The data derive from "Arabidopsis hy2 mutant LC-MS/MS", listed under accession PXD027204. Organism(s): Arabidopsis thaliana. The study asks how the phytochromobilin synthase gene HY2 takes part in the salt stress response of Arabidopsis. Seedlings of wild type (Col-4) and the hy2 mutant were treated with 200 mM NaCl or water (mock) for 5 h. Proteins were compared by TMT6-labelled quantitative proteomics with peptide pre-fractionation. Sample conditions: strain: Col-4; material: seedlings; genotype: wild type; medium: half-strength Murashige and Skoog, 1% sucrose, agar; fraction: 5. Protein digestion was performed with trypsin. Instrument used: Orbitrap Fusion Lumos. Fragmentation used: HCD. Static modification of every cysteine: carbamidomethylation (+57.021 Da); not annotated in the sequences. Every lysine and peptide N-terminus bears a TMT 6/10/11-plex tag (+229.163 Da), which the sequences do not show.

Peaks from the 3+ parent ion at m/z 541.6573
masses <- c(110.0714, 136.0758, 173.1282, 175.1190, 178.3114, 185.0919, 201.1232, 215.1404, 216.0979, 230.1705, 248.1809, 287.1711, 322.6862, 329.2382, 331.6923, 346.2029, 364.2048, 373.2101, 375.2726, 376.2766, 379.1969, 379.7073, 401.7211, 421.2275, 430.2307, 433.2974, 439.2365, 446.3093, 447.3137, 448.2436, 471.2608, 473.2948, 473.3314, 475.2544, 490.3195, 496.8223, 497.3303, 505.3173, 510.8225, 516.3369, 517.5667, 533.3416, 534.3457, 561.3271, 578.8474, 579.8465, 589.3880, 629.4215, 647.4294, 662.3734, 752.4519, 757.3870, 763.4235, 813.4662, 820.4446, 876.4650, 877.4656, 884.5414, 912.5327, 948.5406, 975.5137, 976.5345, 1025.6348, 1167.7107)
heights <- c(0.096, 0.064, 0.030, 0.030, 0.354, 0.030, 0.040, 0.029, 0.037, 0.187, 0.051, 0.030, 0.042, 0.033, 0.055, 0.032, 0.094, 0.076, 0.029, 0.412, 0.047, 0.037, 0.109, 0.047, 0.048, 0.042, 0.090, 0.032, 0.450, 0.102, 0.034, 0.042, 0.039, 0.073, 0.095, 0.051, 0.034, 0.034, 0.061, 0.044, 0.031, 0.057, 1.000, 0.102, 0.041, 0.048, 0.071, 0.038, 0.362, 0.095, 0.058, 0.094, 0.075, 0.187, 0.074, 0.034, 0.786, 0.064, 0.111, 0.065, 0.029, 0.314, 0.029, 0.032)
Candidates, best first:
  AM[+15.9949]ITTGGVLSAK (prob. 99%)
Modifications: oxidation on M2
Formula: C65[13C]8H129N15[15N]2O21S
Error: +1.4 ppm
Share of listed intensity explained: 67%
Bonds covered: 10 of 11
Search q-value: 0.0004
Precursor neutral mass: 1621.950 Da
Residues whose order the peaks leave open: A1-M2
Assignments:
376.2766  y1
447.3137  y2
534.3457  y3
647.4294  y4
448.2436  b2
561.3271  b3
662.3734  b4
763.4235  b5
820.4446  b6
877.4656  b7
976.5345  b8
516.3369  y3-18
629.4215  y4-18
579.8465  y10-17^2
430.2307  b2-18
497.3303  b3-64
813.4662  b7-64
912.5327  b8-64
948.5406  a8
173.1282  int(LS-28)
201.1232  int(LS)
215.1404  int(IT)
216.0979  int(TGG)
373.2101  int(ITTG)
230.1705  whole tag